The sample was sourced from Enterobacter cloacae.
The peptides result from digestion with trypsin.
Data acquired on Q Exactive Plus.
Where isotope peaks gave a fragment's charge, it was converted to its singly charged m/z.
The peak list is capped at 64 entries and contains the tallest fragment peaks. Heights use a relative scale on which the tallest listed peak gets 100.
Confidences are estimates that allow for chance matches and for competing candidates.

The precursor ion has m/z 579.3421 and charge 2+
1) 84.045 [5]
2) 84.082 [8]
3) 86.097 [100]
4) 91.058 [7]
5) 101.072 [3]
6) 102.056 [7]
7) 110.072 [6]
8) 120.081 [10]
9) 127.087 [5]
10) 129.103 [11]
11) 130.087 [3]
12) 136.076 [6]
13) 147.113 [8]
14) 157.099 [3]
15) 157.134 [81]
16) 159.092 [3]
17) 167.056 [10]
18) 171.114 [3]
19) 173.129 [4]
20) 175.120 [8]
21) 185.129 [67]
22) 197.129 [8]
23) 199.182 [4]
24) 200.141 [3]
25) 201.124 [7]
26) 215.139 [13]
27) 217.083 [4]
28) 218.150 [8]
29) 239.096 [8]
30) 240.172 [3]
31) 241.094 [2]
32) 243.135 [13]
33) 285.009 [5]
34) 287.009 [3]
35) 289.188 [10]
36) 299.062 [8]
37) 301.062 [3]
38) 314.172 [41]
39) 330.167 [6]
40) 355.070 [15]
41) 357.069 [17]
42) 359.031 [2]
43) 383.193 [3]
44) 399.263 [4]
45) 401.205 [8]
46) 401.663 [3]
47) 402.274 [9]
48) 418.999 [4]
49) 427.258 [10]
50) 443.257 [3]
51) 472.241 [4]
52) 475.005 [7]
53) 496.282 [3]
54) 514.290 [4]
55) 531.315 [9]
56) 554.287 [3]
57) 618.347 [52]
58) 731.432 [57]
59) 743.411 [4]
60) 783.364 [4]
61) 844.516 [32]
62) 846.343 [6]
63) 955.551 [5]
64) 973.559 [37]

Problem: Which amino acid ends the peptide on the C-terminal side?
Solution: K = lysine.

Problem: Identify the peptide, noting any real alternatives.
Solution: ALEIISELAAK (confidence 0.99)

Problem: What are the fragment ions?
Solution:
  84.045 imm. E-18
  84.082 imm. K-17
  86.097 imm. L/I
  102.056 imm. E
  129.103 y1-18
  130.087 y1-17
  147.113 y1
  157.134 a2
  185.129 b2
  200.141 y2-18
  201.124 y2-17
  215.139 int. LE-28
  217.083 int. SE
  218.150 y2
  243.135 int. LE
  289.188 y3
  314.172 b3
  330.167 int. ISE
  399.263 a4
  401.205 int. SELA
  402.274 y4
  427.258 b4
  514.290 y5-17
  531.315 y5
  618.347 y6
  731.432 y7
  844.516 y8
  955.551 y9-18
  973.559 y9

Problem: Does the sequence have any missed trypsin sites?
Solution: No site was missed.

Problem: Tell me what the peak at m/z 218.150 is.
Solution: Identity of m/z 218.150: y2 - the last 2 residues (AK), charge 1+.

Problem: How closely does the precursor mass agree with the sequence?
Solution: The calculated m/z equals 579.3424; accordingly, the error equals -0.6 ppm.